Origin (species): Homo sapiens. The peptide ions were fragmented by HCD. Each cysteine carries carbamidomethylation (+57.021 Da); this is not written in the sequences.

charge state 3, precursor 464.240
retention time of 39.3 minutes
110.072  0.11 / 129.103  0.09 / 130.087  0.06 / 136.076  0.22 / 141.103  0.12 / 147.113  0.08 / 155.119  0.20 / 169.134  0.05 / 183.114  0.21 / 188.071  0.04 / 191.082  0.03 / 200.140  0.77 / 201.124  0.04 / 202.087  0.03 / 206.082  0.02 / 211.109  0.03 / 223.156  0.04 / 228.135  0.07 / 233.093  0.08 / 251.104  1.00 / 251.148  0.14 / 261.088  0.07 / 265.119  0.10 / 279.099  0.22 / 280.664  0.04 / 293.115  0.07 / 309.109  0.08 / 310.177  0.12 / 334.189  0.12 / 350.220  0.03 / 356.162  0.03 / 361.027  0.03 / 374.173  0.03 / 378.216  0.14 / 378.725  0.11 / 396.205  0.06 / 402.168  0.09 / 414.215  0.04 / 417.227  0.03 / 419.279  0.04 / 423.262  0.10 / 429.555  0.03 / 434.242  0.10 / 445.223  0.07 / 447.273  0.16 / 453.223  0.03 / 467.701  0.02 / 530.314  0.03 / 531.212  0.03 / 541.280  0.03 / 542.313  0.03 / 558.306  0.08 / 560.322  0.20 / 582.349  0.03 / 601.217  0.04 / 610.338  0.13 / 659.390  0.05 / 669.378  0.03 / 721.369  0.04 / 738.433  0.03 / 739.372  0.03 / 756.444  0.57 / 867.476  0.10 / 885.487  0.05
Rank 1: NIDYEPVHLYK
Confidence: 0.99
Other contenders: none
PTMs: none; Share of listed intensity explained: 69%; Protein match: 5'-nucleotidase domain-containing protein 3 (NT5DC3, Q86UY8); Organism: Homo sapiens; Precursor neutral mass: 1389.698 Da; Stretches of unproven order: N1-I2, D3-Y4
Fragment annotation:
| m/z | ion |
|---|---|
| 147.113 | y(1) |
| 310.177 | y(2) |
| 423.262 | y(3) |
| 560.322 | y(4) |
| 280.664 | y(4)^2 |
| 659.390 | y(5) |
| 756.444 | y(6) |
| 378.725 | y(6)^2 |
| 885.487 | y(7) |
| 228.135 | b(2) |
| 129.103 | y(1)-H2O |
| 130.087 | y(1)-NH3 |
| 542.313 | y(4)-H2O |
| 867.476 | y(7)-H2O |
| 434.242 | y(7)-H2O^2 |
| 211.109 | b(2)-NH3 |
| 200.140 | a(2) |
| 251.104 | internal DY-CO |
| 265.119 | internal YE-CO |
| 279.099 | internal DY |
| 293.115 | internal YE |
| 334.189 | internal PVH |
| 350.220 | internal VHL |
| 414.215 | internal HLY |
| 447.273 | internal PVHL |
| 610.338 | internal PVHLY |
| 110.072 | immonium H |
| 136.076 | immonium Y |